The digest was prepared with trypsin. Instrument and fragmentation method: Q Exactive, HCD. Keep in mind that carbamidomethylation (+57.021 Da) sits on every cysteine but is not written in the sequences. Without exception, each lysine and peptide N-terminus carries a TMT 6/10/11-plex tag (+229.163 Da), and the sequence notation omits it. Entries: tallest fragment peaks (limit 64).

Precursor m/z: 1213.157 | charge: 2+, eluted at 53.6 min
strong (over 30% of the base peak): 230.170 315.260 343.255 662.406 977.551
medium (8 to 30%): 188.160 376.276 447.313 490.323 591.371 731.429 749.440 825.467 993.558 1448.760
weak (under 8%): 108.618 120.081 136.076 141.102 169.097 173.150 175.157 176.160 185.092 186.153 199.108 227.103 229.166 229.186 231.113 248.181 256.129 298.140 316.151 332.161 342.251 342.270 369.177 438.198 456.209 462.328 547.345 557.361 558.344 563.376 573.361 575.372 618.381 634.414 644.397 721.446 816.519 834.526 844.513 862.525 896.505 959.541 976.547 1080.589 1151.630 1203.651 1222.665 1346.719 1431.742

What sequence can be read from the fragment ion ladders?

The precursor has m/z 1213.157 and charge 2+, which gives a neutral mass of 2424.299 Da.

y ladder from the C-terminus, baseline water + proton = 19.018:
y1 376.276: +357.258 = K(+229.16)
y2 447.313: +71.037 = A
y3 575.372: +128.059 = Q
y5 825.467: +250.095 = a gap (could be S + Y, in either order)
y6 896.505: +71.038 = A
y7 993.558: +97.053 = P
y8 1080.589: +87.031 = S
y9 1151.630: +71.041 = A
y10 1222.665: +71.035 = A
y12 1448.760: +226.095 = a gap (could be E + P, in either order)
From the last y ion up to MH+: 976.55 = a gap, not read here

b fragments, read from the N-terminus, starting with one proton (1.007):
b1 343.255: +342.248 = L/I with the terminal +229.16
b2 490.323: +147.068 = F
b3 591.371: +101.048 = T
b4 662.406: +71.035 = A
b5 749.440: +87.034 = S
b6 862.525: +113.085 = L/I
b7 977.551: +115.026 = D
b9 1203.651: +226.100 = a gap (could be E + P, in either order)

Partial sequence: LFTASLD[226.100 Da]AASPA[250.095 Da]QAK. Mass does not tell L from I, so L stands for either.

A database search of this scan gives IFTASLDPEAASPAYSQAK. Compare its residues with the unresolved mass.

226.100 Da is PE, whose residues add up to 226.095.
250.095 Da is YS, whose residues add up to 250.095.
Whole peptide: calculated 2424.294 Da, measured 2424.299.

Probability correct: 0.99
Fragment matches:
whole tag 230.170
b1 343.255
b7 977.551
b4 662.406
a1 315.260
b3 591.371
b2 490.323
y1 376.276
y7 993.558
b5 749.440
y2 447.313
y12 1448.760
b5-H2O 731.429
y5 825.467
y3 575.372
y8 1080.589
b3-H2O 573.361
b4-H2O 644.397
a2 462.328
b6-H2O 844.513
internal PE 227.103
a4 634.414
internal PEA 298.140
a5 721.446
a3 563.376
b6 862.525
internal PA 169.097
y3-NH3 558.344
y10 1222.665
y9 1151.630
Imm-F 120.081
Imm-Y 136.076
b7-H2O 959.541
internal PE-CO 199.108
internal PEAA 369.177
a6 834.526
internal PAY 332.161
internal SP 185.092
y6 896.505
internal PA-CO 141.102
internal SLD 316.151
b9 1203.651
internal PEAAS 456.209
y12-NH3 1431.742
internal ASP 256.129
y3-H2O 557.361